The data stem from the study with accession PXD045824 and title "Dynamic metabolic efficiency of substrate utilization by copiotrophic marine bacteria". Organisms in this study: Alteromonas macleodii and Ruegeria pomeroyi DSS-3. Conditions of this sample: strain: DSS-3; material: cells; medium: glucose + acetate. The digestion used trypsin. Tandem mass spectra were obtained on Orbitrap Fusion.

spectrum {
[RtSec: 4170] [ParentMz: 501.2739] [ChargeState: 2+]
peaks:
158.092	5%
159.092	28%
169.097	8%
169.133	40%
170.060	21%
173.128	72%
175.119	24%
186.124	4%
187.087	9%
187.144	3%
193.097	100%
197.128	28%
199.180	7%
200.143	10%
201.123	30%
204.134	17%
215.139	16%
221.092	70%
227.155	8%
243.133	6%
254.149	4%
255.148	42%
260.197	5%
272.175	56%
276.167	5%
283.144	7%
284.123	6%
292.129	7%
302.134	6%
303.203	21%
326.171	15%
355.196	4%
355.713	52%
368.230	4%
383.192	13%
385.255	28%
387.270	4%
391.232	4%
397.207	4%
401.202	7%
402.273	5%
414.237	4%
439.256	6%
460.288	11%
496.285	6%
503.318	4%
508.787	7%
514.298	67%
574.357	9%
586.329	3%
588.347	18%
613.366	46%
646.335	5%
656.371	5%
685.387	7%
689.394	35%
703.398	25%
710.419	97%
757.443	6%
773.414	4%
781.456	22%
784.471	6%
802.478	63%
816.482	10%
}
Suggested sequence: GYAPVELPR
Match confidence: 0.99
Theoretical neutral mass: 1000.5342 Da | Precursor error: -0.9 ppm | Matched intensity: 59% | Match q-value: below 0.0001 | Taxon: Ruegeria pomeroyi | Observed mass: 1000.533 Da
Peak assignments: 193.097 a2; 710.419 y6; 221.092 b2; 514.298 y4; 272.175 y2; 355.713 y6 2+; 613.366 y5; 255.148 y2-NH3; 169.133 internal-PV-CO; 385.255 y3; 197.128 internal-PV; 175.119 y1; 781.456 y7; 215.139 internal-EL-CO; 326.171 internal-PVE; 169.097 internal-AP; 292.129 b3; 496.285 y4-H2O; 439.256 internal-PVEL; 243.133 internal-EL; 158.092 y1-NH3; 397.207 internal-APVE; 368.230 y3-NH3; 391.232 y7 2+
Likely also present: WIEATVVGK [z=2] - 204.134 y2; 303.203 y3; 402.273 y4; 503.318 y5; 574.357 y6; 703.398 y7; 816.482 y8